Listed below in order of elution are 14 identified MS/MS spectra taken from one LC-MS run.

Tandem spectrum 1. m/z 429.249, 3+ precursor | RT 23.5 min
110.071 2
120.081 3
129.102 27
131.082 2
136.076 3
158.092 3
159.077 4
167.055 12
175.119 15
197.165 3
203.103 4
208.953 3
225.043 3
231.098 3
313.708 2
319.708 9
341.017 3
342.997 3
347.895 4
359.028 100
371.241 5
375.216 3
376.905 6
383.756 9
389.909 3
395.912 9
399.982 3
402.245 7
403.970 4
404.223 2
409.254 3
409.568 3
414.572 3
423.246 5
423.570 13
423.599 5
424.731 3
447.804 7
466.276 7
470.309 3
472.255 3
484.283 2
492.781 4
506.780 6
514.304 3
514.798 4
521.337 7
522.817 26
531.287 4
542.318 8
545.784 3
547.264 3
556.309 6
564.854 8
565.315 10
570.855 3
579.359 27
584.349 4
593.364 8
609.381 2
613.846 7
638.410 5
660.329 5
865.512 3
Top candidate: RTIVREEGAVR (confidence 0.99)
Theoretical neutral mass: 1284.7262 Da | Matched intensity: 19% | Order not fixed by the main ion series: G8-A9
Fragment matches: [(158.09, "y1-NH3+"), (175.12, "y1+"), (313.71, "b5++"), (371.24, "b3+"), (402.25, "y4+"), (423.25, "parent-H2O+++"), (423.57, "parent-NH3+++"), (470.31, "b4+"), (506.78, "b9++"), (514.80, "y9++"), (531.29, "y5+"), (556.31, "b10++"), (565.32, "y10++"), (609.38, "b5-NH3+"), (660.33, "y6+")]

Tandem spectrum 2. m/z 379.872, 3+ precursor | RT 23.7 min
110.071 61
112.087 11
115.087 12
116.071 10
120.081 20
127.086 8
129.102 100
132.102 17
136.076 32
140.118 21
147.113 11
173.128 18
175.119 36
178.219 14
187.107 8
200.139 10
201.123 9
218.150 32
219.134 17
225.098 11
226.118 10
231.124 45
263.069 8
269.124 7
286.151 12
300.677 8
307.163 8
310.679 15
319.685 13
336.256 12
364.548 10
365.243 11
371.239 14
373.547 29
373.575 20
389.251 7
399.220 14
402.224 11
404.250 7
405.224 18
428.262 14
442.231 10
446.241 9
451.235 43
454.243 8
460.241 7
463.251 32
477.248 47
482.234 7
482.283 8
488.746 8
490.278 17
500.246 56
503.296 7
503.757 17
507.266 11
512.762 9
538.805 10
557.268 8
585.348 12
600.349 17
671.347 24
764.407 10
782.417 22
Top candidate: ERVDGPKHSL (confidence 0.99)
Theoretical neutral mass: 1136.5938 Da | Matched intensity: 29% | Order not fixed by the main ion series: E1-R2, V3-D4, P6-K7
Fragment matches: [(110.07, "imm(H)"), (112.09, "imm(R-NH3)"), (132.10, "y1+"), (201.12, "y2-H2O+"), (219.13, "y2+"), (269.12, "b2-NH3+"), (286.15, "b2+"), (310.68, "y6-H2O++"), (319.69, "y6++"), (451.24, "b8-H2O++"), (460.24, "b8++"), (482.23, "b4-H2O+"), (500.25, "b4+"), (503.76, "b9++"), (557.27, "b5+"), (764.41, "b7-H2O+"), (782.42, "b7+")]

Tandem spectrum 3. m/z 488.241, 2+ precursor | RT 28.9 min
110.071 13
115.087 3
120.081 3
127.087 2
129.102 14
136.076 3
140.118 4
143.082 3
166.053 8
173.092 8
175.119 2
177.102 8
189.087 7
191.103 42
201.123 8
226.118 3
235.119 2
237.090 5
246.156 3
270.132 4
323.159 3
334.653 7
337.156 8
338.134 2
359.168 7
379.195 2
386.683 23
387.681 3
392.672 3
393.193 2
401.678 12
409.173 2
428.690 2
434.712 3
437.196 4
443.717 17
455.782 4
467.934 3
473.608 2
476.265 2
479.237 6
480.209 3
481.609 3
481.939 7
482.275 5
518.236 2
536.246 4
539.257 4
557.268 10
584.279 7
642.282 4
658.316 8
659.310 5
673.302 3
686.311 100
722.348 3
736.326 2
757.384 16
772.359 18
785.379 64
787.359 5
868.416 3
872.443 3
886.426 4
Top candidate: SRDPTEVTA (confidence 0.99)
Theoretical neutral mass: 974.4669 Da | Matched intensity: 57% | Order not fixed by the main ion series: S1-D3, P4-T5
Fragment matches: [(173.09, "y2-H2O+"), (191.10, "y2+"), (201.12, "internal VT"), (270.13, "b5-H2O++"), (334.65, "b6-H2O++"), (359.17, "b3+"), (393.19, "b7++"), (434.71, "b8-H2O++"), (443.72, "b8++"), (479.24, "parent-H2O++"), (539.26, "b5-H2O+"), (557.27, "b5+"), (658.32, "a6+"), (686.31, "b6+"), (757.38, "a7+"), (785.38, "b7+"), (868.42, "b8-H2O+"), (886.43, "b8+")]

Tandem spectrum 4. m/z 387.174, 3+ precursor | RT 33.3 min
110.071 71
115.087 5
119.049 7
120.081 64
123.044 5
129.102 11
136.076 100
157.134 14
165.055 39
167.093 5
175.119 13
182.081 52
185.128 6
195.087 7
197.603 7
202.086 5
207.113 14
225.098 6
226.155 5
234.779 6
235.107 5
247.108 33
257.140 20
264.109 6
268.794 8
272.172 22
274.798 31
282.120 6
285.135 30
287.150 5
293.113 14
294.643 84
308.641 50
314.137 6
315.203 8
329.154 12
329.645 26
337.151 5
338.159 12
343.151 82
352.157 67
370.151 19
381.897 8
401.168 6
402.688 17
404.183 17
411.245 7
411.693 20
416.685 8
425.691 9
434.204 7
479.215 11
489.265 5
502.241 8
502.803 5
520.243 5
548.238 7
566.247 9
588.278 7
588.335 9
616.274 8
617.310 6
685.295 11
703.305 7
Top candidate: HFHGHSFQY (confidence 0.99)
Theoretical neutral mass: 1158.4995 Da | Matched intensity: 57% | Order not fixed by the main ion series: H1-F2, H3-G4
Fragment matches: [(110.07, "imm(H)"), (120.08, "imm(F)"), (136.08, "imm(Y)"), (167.09, "internal HG-CO"), (182.08, "y1+"), (195.09, "internal HG"), (207.11, "internal SF-CO"), (225.10, "internal HS"), (235.11, "internal SF"), (257.14, "a2+"), (264.11, "internal GHS-H2O"), (282.12, "internal GHS"), (285.14, "b2+"), (293.11, "y2-NH3+"), (308.64, "b5++"), (343.15, "b6-H2O++"), (352.16, "b6++"), (404.18, "b3-H2O+"), (416.69, "b7-H2O++"), (425.69, "b7++"), (479.22, "b4+"), (588.28, "a5+"), (616.27, "b5+"), (685.30, "b6-H2O+"), (703.31, "b6+")]

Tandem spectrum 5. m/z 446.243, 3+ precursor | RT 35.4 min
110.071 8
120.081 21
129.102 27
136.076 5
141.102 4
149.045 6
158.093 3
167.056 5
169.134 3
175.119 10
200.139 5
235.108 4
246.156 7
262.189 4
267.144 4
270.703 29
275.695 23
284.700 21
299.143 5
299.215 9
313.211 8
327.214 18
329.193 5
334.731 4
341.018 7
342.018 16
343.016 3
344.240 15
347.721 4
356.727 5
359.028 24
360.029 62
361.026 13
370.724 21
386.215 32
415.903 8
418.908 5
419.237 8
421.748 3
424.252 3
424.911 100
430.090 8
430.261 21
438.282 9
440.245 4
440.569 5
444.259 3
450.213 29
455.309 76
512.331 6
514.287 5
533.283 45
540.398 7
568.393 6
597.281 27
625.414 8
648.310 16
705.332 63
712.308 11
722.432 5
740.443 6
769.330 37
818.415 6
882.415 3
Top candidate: RVAKIGDFGM(ox)AR (confidence 0.99)
Theoretical neutral mass: 1335.7081 Da | Matched intensity: 66% | Order not fixed by the main ion series: R1-A3, G9-M10
Fragment matches: [(120.08, "b2-NH3++"), (158.09, "y1-NH3+"), (175.12, "y1+"), (246.16, "y2+"), (267.14, "y5-CH4SO++"), (275.70, "b5-H2O++"), (284.70, "b5++"), (299.14, "y5++"), (313.21, "b6++"), (327.21, "b3+"), (329.19, "y3-CH4SO+"), (370.72, "b7++"), (386.22, "y4-CH4SO+"), (424.91, "parent-CH4SO+++"), (438.28, "b4-NH3+"), (440.57, "parent-NH3+++"), (444.26, "b8++"), (450.21, "y4+"), (455.31, "b4+"), (533.28, "y5-CH4SO+"), (540.40, "a5+"), (568.39, "b5+"), (597.28, "y5+"), (625.41, "b6+"), (648.31, "y6-CH4SO+"), (705.33, "y7-CH4SO+"), (712.31, "y6+"), (722.43, "b7-H2O+"), (740.44, "b7+"), (769.33, "y7+"), (818.42, "y8-CH4SO+"), (882.42, "y8+")]

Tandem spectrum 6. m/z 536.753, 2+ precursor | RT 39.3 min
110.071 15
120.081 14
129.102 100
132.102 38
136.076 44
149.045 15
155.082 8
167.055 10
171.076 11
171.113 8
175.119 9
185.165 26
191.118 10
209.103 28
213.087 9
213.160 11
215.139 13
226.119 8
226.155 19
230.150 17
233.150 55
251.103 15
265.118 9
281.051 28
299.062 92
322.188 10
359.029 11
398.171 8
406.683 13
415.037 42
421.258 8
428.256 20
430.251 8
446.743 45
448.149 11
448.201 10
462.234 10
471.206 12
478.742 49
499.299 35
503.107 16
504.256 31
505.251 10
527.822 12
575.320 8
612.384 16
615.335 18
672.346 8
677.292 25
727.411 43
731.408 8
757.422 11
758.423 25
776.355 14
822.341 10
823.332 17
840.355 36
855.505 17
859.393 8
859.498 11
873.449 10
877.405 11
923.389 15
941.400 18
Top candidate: TKM(ox)QGDYTL (confidence 0.99)
Theoretical neutral mass: 1071.4907 Da | Matched intensity: 26% | Order not fixed by the main ion series: T1-K2, M3-D6
Fragment matches: [(132.10, "y1+"), (136.08, "imm(Y)"), (215.14, "y2-H2O+"), (230.15, "b2+"), (233.15, "y2+"), (448.15, "internal M(ox)QGD"), (471.21, "b8++"), (677.29, "b6+"), (776.36, "b7-CH4SO+"), (822.34, "b7-H2O+"), (823.33, "b7-NH3+"), (840.36, "b7+"), (877.41, "b8-CH4SO+"), (923.39, "b8-H2O+"), (941.40, "b8+")]
Further peaks fit a co-eluting peptide: AFKDIPVQR, charge 2, m/z 537.31; its peaks: y1+ 175.12, b4+ 462.23, y4+ 499.30, b5+ 575.32, y5+ 612.38, y6+ 727.41, y7+ 855.51

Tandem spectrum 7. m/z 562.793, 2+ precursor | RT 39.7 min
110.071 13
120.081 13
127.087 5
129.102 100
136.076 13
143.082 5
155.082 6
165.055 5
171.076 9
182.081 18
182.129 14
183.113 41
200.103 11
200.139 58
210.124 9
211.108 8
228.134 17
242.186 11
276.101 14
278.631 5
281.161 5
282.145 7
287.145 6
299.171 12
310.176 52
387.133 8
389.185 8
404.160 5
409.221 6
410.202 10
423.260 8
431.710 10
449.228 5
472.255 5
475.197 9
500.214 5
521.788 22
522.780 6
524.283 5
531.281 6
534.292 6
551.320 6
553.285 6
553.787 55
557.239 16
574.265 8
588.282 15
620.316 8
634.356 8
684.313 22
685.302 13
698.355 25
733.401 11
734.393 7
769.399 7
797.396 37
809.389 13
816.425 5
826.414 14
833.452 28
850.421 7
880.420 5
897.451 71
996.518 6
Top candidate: QVAQM(ox)QLKY (confidence 0.99)
Theoretical neutral mass: 1123.5696 Da | Matched intensity: 64% | Order not fixed by the main ion series: none
Fragment matches: [(136.08, "imm(Y)"), (182.08, "y1+"), (200.10, "internal AQ"), (200.14, "a2+"), (210.12, "b2-H2O+"), (211.11, "b2-NH3+"), (228.13, "b2+"), (242.19, "internal LK"), (276.10, "internal QM(ox)"), (281.16, "b3-H2O+"), (282.15, "b3-NH3+"), (299.17, "b3+"), (310.18, "y2+"), (389.19, "internal M(ox)QL"), (404.16, "internal QM(ox)Q"), (409.22, "b4-H2O+"), (410.20, "b4-NH3+"), (423.26, "y3+"), (449.23, "y7++"), (472.26, "b8++"), (475.20, "internal AQM(ox)Q"), (534.29, "y4-NH3+"), (551.32, "y4+"), (553.79, "parent-H2O++"), (557.24, "b5-NH3+"), (574.27, "b5+"), (634.36, "y5-CH4SO+"), (684.31, "b6-H2O+"), (685.30, "b6-NH3+"), (698.36, "y5+"), (797.40, "b7-H2O+"), (809.39, "y6-NH3+"), (826.41, "y6+"), (833.45, "y7-CH4SO+"), (880.42, "y7-NH3+"), (897.45, "y7+"), (996.52, "y8+")]

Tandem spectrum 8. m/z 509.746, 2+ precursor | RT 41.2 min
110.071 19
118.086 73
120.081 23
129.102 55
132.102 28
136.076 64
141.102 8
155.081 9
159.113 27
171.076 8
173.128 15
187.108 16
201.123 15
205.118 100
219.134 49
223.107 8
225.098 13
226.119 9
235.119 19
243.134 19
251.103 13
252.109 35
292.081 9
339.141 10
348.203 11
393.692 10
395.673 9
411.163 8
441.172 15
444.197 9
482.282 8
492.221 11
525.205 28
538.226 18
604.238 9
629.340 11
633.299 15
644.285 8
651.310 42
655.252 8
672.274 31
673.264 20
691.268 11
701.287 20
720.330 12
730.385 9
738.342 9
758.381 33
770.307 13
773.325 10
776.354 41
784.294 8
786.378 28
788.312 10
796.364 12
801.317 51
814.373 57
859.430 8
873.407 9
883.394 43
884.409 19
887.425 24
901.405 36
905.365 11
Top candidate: LPHSSEYSV (confidence 0.98)
Theoretical neutral mass: 1017.4767 Da | Matched intensity: 43% | Order not fixed by the main ion series: L1-H3, S4-E6
Fragment matches: [(110.07, "imm(H)"), (118.09, "y1+"), (136.08, "imm(Y)"), (187.11, "y2-H2O+"), (205.12, "y2+"), (348.20, "b3+"), (395.67, "y7-H2O++"), (441.17, "internal HSSE"), (444.20, "y8-H2O++"), (538.23, "internal PHSSE"), (633.30, "b6-H2O+"), (651.31, "b6+"), (701.29, "internal PHSSEY"), (786.38, "a7+"), (796.36, "b7-H2O+"), (814.37, "b7+"), (873.41, "a8+"), (883.39, "b8-H2O+"), (901.41, "b8+")]
Further peaks fit a co-eluting peptide: NHSADFETV, charge 2, m/z 510.23; its peaks: y2+ 219.13, b2+ 252.11, b3+ 339.14, b5+ 525.21, b6+ 672.27, b7+ 801.32

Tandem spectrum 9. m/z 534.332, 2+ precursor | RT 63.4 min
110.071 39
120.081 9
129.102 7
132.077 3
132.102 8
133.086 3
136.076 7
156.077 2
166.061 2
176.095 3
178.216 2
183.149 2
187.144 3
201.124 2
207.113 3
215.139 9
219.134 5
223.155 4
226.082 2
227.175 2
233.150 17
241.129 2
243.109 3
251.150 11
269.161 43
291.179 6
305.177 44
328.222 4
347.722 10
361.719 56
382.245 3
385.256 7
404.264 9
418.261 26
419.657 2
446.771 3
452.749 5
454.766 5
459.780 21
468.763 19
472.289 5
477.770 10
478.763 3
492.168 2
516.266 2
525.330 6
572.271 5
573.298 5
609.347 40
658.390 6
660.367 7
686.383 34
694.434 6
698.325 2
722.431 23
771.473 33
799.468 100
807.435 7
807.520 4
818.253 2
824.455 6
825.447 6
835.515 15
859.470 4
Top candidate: TRTLHLLTL (confidence 0.99)
Theoretical neutral mass: 1066.6499 Da | Matched intensity: 46% | Order not fixed by the main ion series: T1-L4
Fragment matches: [(110.07, "imm(H)"), (132.10, "y1+"), (215.14, "y2-H2O+"), (223.16, "internal LH-CO"), (227.18, "internal LL"), (233.15, "y2+"), (241.13, "b2-NH3+"), (251.15, "internal LH"), (305.18, "b5++"), (328.22, "y3-H2O+"), (361.72, "b6++"), (418.26, "b7++"), (459.78, "b8-H2O++"), (472.29, "b4+"), (525.33, "parent-H2O++"), (609.35, "b5+"), (694.43, "a6+"), (722.43, "b6+"), (807.52, "a7+"), (835.52, "b7+")]
Further peaks fit a co-eluting peptide: TRDSLLIHL, charge 2, m/z 534.31; its peaks: y2+ 269.16, y3+ 382.25, b5+ 573.30, b6+ 686.38, b7+ 799.47

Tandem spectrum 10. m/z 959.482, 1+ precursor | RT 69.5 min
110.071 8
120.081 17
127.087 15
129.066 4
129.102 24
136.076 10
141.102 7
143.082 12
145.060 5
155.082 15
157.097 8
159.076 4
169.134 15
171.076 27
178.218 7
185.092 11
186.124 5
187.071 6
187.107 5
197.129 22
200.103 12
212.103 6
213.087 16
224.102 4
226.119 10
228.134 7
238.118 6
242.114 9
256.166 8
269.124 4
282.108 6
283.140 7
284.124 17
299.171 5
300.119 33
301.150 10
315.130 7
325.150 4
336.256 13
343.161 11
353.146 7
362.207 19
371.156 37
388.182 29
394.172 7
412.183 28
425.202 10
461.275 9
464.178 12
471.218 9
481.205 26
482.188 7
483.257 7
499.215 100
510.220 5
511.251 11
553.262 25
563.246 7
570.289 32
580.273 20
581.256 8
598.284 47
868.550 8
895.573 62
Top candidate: SPDAQVPVF (confidence 0.99)
Theoretical neutral mass: 958.4760 Da | Matched intensity: 49% | Order not fixed by the main ion series: S1-P2, P7-F9
Fragment matches: [(120.08, "imm(F)"), (157.10, "a2+"), (185.09, "b2+"), (284.12, "internal PDA"), (299.17, "internal AQV"), (300.12, "b3+"), (315.13, "internal DAQ"), (343.16, "a4+"), (353.15, "b4-H2O+"), (362.21, "y3+"), (371.16, "b4+"), (412.18, "internal PDAQ"), (461.28, "y4+"), (471.22, "a5+"), (481.21, "b5-H2O+"), (482.19, "b5-NH3+"), (499.22, "b5+"), (511.25, "internal PDAQV"), (570.29, "a6+"), (580.27, "b6-H2O+"), (581.26, "b6-NH3+"), (598.28, "b6+")]

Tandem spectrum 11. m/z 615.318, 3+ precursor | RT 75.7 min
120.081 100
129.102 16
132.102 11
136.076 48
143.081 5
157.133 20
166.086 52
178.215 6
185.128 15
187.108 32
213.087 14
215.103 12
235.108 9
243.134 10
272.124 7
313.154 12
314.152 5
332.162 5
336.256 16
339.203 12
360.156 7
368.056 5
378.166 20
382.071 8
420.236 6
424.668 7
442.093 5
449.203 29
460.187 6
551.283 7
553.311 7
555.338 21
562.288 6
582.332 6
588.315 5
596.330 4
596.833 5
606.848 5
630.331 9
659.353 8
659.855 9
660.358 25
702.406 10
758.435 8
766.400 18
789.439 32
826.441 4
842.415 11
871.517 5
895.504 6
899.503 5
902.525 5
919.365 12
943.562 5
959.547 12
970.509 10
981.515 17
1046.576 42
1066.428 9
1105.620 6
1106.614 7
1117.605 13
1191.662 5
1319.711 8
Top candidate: DVYAIKPGHPLQPDFF (confidence 0.99)
Theoretical neutral mass: 1842.9305 Da | Matched intensity: 57% | Order not fixed by the main ion series: D1-V2, K6-H9, P10-L11, P13-D14
Fragment matches: [(120.08, "imm(F)"), (136.08, "imm(Y)"), (157.13, "internal AI-CO"), (166.09, "y1+"), (185.13, "internal AI"), (187.11, "a2+"), (213.09, "internal PD"), (215.10, "b2+"), (235.11, "internal YA"), (313.15, "y2+"), (339.20, "internal PLQ"), (360.16, "b3-H2O+"), (378.17, "b3+"), (420.24, "internal KPGH"), (449.20, "b4+"), (551.28, "internal PLQPD"), (562.29, "b5+"), (596.33, "b11++"), (596.83, "b11++ isotope"), (630.33, "internal PGHPLQ"), (660.36, "b12++"), (766.40, "b14++"), (826.44, "b8-H2O+"), (981.52, "b9+"), (1191.66, "b11+"), (1319.71, "b12+")]

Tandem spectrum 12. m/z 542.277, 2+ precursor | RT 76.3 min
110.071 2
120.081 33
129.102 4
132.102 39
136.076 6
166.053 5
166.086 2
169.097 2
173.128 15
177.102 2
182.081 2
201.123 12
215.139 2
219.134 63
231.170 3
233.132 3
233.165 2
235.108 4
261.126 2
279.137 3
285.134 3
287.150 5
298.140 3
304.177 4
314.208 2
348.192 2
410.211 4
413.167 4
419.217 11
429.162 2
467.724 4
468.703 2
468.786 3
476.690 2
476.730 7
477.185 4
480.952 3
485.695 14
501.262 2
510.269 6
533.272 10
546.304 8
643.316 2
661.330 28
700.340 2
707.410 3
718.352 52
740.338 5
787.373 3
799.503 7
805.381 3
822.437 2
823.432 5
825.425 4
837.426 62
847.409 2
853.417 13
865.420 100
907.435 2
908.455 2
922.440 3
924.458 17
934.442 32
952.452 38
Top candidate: FRIEDGFSL (confidence 0.99)
Theoretical neutral mass: 1082.5397 Da | Matched intensity: 76% | Order not fixed by the main ion series: F1-R2, I3-E4
Fragment matches: [(120.08, "imm(F)"), (132.10, "y1+"), (201.12, "y2-H2O+"), (219.13, "y2+"), (235.11, "internal FS"), (287.15, "b2-NH3+"), (304.18, "b2+"), (348.19, "y3-H2O+"), (467.72, "b8-H2O++"), (476.73, "b8++"), (533.27, "parent-H2O++"), (546.30, "b4+"), (643.32, "b5-H2O+"), (661.33, "b5+"), (700.34, "b6-H2O+"), (718.35, "b6+"), (837.43, "a7+"), (847.41, "b7-H2O+"), (865.42, "b7+"), (924.46, "a8+"), (934.44, "b8-H2O+"), (952.45, "b8+")]

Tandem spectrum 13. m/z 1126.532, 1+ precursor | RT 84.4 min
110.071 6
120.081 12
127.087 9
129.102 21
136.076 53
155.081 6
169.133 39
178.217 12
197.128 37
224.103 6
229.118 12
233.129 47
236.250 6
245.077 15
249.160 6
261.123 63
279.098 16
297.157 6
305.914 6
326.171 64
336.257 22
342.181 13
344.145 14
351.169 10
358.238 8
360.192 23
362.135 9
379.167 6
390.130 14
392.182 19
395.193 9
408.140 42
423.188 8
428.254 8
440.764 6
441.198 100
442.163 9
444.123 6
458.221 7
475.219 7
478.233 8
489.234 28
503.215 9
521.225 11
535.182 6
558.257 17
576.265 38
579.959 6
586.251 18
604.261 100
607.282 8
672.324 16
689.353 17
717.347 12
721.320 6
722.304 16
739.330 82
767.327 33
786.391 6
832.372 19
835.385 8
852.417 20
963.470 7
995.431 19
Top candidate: YPVEDYLDL (confidence 0.99)
Theoretical neutral mass: 1125.5230 Da | Matched intensity: 62% | Order not fixed by the main ion series: L7-D8
Fragment matches: [(136.08, "imm(Y)"), (229.12, "y2-H2O+"), (233.13, "a2+"), (261.12, "b2+"), (326.17, "internal PVE"), (344.15, "internal VED"), (360.19, "b3+"), (390.13, "internal EDY-H2O"), (392.18, "internal DYL"), (408.14, "internal EDY"), (441.20, "internal PVED"), (489.23, "b4+"), (521.23, "internal EDYL"), (576.27, "a5+"), (586.25, "b5-H2O+"), (604.26, "b5+"), (717.35, "internal PVEDYL"), (739.33, "a6+"), (767.33, "b6+"), (963.47, "y8+"), (995.43, "b8+")]

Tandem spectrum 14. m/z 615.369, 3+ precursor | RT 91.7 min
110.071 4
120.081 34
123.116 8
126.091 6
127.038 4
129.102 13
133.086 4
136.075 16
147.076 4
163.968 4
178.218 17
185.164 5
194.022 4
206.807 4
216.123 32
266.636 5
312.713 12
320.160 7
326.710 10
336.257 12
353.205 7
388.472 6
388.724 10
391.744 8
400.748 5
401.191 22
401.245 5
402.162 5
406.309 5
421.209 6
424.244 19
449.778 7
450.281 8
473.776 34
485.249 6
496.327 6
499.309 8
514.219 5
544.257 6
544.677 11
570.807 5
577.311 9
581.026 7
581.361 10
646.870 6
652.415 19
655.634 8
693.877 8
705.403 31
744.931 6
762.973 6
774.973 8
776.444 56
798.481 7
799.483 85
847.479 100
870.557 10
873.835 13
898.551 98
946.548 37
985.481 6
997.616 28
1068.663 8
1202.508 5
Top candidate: (ac)-ALLRGVFVVAAKRTPFG (confidence 0.99)
Theoretical neutral mass: 1843.0832 Da | Matched intensity: 65% | Order not fixed by the main ion series: A1-R4, G5-V6, P15-G17
Fragment matches: [(120.08, "imm(F)"), (320.16, "y3+"), (326.71, "b6++"), (353.21, "y6++"), (388.72, "y7++"), (421.21, "y4+"), (424.24, "y8++"), (449.78, "b8++"), (473.78, "y9++"), (496.33, "b4+"), (499.31, "b9++"), (577.31, "y5+"), (652.42, "b6+"), (705.40, "y6+"), (762.97, "b14++"), (776.44, "y7+"), (799.48, "b7+"), (847.48, "y8+"), (870.56, "a8+"), (898.55, "b8+"), (946.55, "y9+"), (997.62, "b9+"), (1068.66, "b10+")]

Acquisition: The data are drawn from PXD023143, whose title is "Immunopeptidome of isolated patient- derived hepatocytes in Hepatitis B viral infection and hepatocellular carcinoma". The analysed material came from Homo sapiens. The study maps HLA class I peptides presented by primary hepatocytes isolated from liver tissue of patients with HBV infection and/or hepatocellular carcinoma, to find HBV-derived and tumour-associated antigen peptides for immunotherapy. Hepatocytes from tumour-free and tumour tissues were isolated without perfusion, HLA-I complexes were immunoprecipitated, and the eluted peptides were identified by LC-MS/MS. Recorded for this sample: extract: HLA-I bound peptides (immunoprecipitation). Digestion: none; peptides measured without protease treatment. Which instrument and fragmentation? Orbitrap Fusion Lumos and HCD.